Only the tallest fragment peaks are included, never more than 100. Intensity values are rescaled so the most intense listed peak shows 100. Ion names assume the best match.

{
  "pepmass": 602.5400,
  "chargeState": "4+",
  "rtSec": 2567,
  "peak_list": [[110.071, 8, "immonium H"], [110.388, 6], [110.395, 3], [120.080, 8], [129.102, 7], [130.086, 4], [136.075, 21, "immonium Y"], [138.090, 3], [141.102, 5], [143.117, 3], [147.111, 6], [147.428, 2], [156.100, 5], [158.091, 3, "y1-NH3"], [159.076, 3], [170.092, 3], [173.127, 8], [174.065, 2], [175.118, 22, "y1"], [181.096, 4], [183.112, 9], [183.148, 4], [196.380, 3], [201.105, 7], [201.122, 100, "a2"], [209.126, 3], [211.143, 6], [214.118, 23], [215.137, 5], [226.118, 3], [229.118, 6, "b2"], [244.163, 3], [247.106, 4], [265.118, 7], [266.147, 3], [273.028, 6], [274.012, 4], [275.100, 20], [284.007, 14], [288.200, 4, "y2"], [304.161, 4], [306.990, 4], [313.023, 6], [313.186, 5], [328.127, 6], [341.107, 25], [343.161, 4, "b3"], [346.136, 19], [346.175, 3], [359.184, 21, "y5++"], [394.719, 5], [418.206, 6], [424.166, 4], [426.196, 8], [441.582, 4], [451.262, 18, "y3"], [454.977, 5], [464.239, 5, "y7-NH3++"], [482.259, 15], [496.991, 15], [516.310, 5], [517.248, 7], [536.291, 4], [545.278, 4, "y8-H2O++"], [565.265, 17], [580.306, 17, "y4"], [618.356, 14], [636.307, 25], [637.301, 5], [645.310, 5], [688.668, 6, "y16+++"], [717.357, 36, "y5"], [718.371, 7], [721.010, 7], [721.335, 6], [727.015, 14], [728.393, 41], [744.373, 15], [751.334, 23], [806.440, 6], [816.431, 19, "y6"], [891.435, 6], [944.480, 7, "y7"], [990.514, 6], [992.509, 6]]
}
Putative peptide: DLNMENRPVETYQVHEYLR selected as M+1
Confidence: 90%
PTMs: none | Elemental formula: C104H160N30O34S | Calculated monoisotopic mass: 2405.1434 Da | Explained intensity: 35% | Stretches of unproven order: D1-L2, M4-Y12

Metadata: Sample: Homo sapiens. Fragmentation = HCD.